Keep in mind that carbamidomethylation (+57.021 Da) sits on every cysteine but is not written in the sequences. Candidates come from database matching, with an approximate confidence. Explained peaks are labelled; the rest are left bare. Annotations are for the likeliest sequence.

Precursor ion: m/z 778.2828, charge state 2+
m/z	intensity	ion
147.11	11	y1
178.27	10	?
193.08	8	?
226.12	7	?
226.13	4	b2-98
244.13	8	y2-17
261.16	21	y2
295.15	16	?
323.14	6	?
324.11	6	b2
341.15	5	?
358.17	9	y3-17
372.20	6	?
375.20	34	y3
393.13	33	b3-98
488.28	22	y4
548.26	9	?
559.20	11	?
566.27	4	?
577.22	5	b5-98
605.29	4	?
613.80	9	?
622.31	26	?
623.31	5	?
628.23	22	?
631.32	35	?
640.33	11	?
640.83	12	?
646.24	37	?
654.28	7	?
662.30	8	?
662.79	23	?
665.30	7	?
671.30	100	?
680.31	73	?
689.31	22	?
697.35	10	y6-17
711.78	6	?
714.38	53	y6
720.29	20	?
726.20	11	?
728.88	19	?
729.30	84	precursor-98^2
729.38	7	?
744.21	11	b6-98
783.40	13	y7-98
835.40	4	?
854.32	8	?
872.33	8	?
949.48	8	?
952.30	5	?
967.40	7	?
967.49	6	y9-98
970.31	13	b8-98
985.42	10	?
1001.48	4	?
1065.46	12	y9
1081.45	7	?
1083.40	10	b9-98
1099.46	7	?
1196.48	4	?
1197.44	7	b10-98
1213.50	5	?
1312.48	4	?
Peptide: S(+79.97)RS(+79.97)PSS(+79.97)PELNNK (0.98)
PTMs: phosphorylation on S1, phosphorylation on S3 and phosphorylation on S6
Theoretical neutral mass: 1554.5518 Da
Share of listed intensity explained: 37%

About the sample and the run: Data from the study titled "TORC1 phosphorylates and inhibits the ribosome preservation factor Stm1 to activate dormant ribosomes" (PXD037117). Species in the dataset: Saccharomyces cerevisiae and Homo sapiens. Experimental condition: extract: phosphopeptides (Fe(III)-IMAC enrichment). The instrument used was Orbitrap Fusion Lumos.